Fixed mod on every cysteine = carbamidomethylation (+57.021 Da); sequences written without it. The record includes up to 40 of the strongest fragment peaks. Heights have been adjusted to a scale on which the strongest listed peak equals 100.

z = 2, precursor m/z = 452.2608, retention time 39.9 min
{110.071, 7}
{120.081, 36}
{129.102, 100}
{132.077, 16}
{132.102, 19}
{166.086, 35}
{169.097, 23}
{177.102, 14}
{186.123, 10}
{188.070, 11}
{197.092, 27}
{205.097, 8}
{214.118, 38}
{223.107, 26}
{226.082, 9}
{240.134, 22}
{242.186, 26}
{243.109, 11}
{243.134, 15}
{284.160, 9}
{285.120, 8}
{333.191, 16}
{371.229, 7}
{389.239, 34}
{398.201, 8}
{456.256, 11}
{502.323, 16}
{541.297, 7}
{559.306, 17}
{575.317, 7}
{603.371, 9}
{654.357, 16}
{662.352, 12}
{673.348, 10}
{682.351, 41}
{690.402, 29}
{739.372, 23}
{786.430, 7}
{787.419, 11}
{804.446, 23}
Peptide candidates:
1. VNSTLKEL	confident
Chemical formula: C39H70N10O14
Organism: Homo sapiens
Precursor neutral mass: 902.507 Da
Order taken from the database: K6-E7
Assigned peaks: 132.102 is y1, 186.123 is a2, 197.092 is b2-NH3, 214.118 is b2, 243.134 is y2-H2O, 371.229 is y3-H2O, 389.239 is y3, 502.323 is y4, 603.371 is y5, 690.402 is y6, 786.430 is y7-H2O, 787.419 is y7-NH3, 804.446 is y7

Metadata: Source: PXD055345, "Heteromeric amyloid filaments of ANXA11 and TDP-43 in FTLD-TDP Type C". In terms of species, the sample is from Homo sapiens. Sample details: material: prefrontal cortex, sarkosyl-insoluble filament extract; clinical group: FTLD-TDP type C; extract: sarkosyl-insoluble, chymotrypsin digest; fraction: 1. Digestion enzyme: chymotrypsin. Instrument: Q Exactive Plus (fragmentation by HCD).